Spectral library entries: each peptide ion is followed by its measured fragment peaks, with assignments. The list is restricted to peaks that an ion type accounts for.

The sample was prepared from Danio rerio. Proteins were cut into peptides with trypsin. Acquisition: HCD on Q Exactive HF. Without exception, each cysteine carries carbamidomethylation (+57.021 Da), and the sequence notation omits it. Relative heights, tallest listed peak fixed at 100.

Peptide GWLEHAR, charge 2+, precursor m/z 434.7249
175.119 / 30 = y1; 216.113 / 53 = a2; 243.136 / 6 = int. LE
244.109 / 56 = b2; 246.157 / 11 = y2; 313.173 / 11 = y5^2+
366.192 / 5 = y3-NH3; 383.217 / 32 = y3; 397.701 / 12 = y6-NH3^2+
512.258 / 61 = y4; 625.342 / 100 = y5
Confidence: highly likely

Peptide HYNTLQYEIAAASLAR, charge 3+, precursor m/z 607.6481
175.119 / 31 = y1; 446.272 / 21 = y4; 517.310 / 54 = y5
588.347 / 59 = y6; 629.301 / 42 = b5; 659.384 / 100 = y7
757.364 / 50 = b6; 772.464 / 47 = y8; 1049.474 / 41 = b8
Confidence: almost certain